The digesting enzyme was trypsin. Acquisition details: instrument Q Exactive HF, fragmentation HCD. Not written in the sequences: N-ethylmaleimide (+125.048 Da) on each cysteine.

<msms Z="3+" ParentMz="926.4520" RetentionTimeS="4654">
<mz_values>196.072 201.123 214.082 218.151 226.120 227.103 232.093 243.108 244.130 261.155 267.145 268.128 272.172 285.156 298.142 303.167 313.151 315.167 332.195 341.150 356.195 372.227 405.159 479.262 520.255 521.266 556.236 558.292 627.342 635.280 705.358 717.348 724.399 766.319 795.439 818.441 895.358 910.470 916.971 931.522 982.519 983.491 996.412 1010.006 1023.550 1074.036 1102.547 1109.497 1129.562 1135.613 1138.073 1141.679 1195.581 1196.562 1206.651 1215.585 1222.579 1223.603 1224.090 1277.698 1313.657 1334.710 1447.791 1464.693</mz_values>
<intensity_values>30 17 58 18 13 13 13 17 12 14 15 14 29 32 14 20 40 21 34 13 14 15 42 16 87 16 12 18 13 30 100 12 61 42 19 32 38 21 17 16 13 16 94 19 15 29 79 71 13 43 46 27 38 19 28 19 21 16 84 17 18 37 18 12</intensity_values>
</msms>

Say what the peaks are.
218.15,y(2)+
332.20,y(3)+
520.26,y(5)+
635.28,y(6)+
766.32,y(7)+
895.36,y(8)+
996.41,y(9)+
1109.50,y(10)+
1222.58,y(11)+
1464.69,y(13)+
916.97,y(16)++
1010.01,y(18)++
1074.04,y(20)++
1102.55,y(21)++
1138.07,y(22)++
1195.58,y(23)++
1224.09,y(24)++
232.09,b(3)+
1313.66,b(15)+
1129.56,b(23)++
201.12,y(2)-NH3+
315.17,y(3)-NH3+
1215.59,y(24)-NH3++
214.08,b(3)-H2O+
313.15,b(4)-H2O+
556.24,b(7)-H2O+
226.12,int(SVG-H2O)
243.11,int(NQ)
244.13,int(SVG)
356.20,int(LNQ)

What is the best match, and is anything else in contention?
GSSVGDAGGAADRVLNQLLTEMDGMNAK, secure

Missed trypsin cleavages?
1 found, after R13.

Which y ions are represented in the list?
y2, y3, y5, y6, y7, y8, y9, y10, y11, y13, y16, y18, y20, y21, y22, y23 and y24.

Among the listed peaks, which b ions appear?
b3, b15 and b23.

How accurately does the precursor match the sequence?
The expected m/z is 926.4446, making the error +8.0 ppm.